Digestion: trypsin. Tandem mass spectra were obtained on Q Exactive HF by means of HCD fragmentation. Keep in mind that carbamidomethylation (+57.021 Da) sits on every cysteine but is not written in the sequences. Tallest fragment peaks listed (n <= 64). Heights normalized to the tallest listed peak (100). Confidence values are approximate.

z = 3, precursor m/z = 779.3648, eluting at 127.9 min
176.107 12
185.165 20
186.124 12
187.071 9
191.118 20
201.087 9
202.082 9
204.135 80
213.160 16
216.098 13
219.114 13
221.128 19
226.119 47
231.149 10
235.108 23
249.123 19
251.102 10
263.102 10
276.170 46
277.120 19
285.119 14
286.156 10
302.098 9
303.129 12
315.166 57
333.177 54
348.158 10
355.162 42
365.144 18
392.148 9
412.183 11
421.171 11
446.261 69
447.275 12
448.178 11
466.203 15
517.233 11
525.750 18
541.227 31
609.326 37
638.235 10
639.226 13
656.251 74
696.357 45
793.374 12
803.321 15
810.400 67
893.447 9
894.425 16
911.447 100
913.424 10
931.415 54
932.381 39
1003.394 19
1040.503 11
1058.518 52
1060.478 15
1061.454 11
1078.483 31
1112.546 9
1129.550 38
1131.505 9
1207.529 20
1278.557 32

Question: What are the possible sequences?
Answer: FKPQEGEDFEAFTNSYLEGK, 99%

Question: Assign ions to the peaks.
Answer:
y2 204.135
y3 333.177
y4 446.261
y5 609.326
y6 696.357
y7 810.400
y8 911.447
y9 1058.518
y10 1129.550
b2 276.170
b8 931.415
b9 1078.483
b10 1207.529
b11 1278.557
y2-18 186.124
y3-18 315.166
y7-17 793.374
y8-17 894.425
y9-18 1040.503
b9-18 1060.478
b9-17 1061.454
internal-EG 187.071
internal-AF-28 191.118
internal-EA 201.087
internal-NS 202.082
internal-TN 216.098
internal-AF 219.114
internal-FT-28 221.128
internal-PQ 226.119
internal-DF-28 235.108
internal-FT 249.123
internal-SY 251.102
internal-DF 263.102
internal-FE 277.120
internal-TNS-18 285.119
internal-GED 302.098
internal-TNS 303.129
internal-FEA 348.158
internal-PQE 355.162
internal-NSY 365.144
internal-EDF 392.148
internal-PQEG 412.183
internal-PQEGE 541.227
internal-PQEGED 656.251

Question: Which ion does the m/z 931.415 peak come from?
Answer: The ion b8 gives the peak at m/z 931.415; it corresponds to the first 8 residues (FKPQEGED), charge 1+.